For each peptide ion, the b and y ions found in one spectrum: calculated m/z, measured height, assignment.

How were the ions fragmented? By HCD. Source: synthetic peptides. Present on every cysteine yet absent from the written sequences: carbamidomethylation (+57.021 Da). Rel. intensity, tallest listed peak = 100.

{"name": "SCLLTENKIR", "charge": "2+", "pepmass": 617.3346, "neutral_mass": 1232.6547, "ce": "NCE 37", "msms": [[175.119, 41, "y1"], [248.070, 98, "b2"], [288.203, 11, "y2"], [361.154, 29, "b3"], [416.298, 6, "y3"], [530.341, 20, "y4"], [659.383, 31, "y5"], [760.431, 100, "y6"], [873.515, 95, "y7"], [986.599, 55, "y8"]]}

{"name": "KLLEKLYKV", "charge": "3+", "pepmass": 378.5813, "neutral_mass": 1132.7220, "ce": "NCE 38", "msms": [[118.086, 32, "y1"], [242.186, 15, "b2"], [246.181, 100, "y2"], [355.270, 10, "b3"], [409.245, 33, "y3"], [484.313, 51, "b4"], [522.329, 11, "y4"], [650.424, 17, "y5"], [779.466, 10, "y6"]]}

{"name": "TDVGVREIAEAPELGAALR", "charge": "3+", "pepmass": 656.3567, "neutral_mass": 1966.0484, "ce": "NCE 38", "msms": [[175.119, 28, "y1"], [217.082, 22, "b2"], [288.203, 3, "y2"], [359.240, 5, "y3"], [379.196, 3, "b7(2+)"], [413.743, 24, "y8(2+)"], [430.277, 8, "y4"], [487.299, 64, "y5"], [600.383, 67, "y6"], [628.341, 3, "b6"], [729.425, 39, "y7"], [757.384, 13, "b7"], [826.460, 100, "y16(2+)"], [826.478, 100, "y8"], [870.468, 11, "b8"], [875.994, 11, "y17(2+)"], [897.515, 15, "y9"], [941.505, 21, "b9"], [1026.558, 8, "y10"], [1070.548, 52, "b10"], [1097.595, 6, "y11"], [1141.585, 21, "b11"], [1367.680, 2, "b13"]]}

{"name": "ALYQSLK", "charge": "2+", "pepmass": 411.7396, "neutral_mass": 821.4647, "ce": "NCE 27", "msms": [[147.113, 5, "y1"], [185.128, 17, "b2"], [260.197, 3, "y2"], [319.679, 5, "y5(2+)"], [347.229, 16, "y3"], [348.192, 1, "b3"], [376.221, 4, "y6(2+)"], [475.287, 11, "y4"], [638.351, 100, "y5"], [751.435, 9, "y6"]]}

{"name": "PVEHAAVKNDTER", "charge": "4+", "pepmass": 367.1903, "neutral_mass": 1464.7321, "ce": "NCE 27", "msms": [[175.119, 38, "y1"], [197.128, 16, "b2"], [232.119, 100, "b4(2+)"], [267.637, 31, "b5(2+)"], [303.156, 29, "b6(2+)"], [304.162, 48, "y2"], [326.171, 19, "b3"], [354.517, 49, "b10(3+)"], [380.863, 57, "y10(3+)"], [381.691, 56, "y6(2+)"], [405.209, 96, "y3"], [431.225, 38, "y7(2+)"], [456.900, 59, "y12(3+)"], [463.230, 54, "b4"], [466.743, 59, "y8(2+)"], [502.262, 79, "y9(2+)"], [520.236, 70, "y4"], [570.791, 28, "y10(2+)"], [605.304, 13, "b6"], [634.279, 99, "y5"], [704.373, 14, "b7"], [762.374, 43, "y6"]]}

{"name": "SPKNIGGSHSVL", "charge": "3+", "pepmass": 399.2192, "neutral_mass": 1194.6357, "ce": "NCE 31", "msms": [[132.102, 79, "y1"], [157.097, 53, "b3(2+)"], [185.092, 26, "b2"], [313.187, 35, "b3"], [427.230, 100, "b4"], [439.728, 59, "b9(2+)"], [455.261, 13, "y4"], [483.244, 39, "b10(2+)"], [540.314, 15, "b5"], [599.315, 15, "y6"], [656.336, 32, "y7"], [741.389, 33, "b8"]]}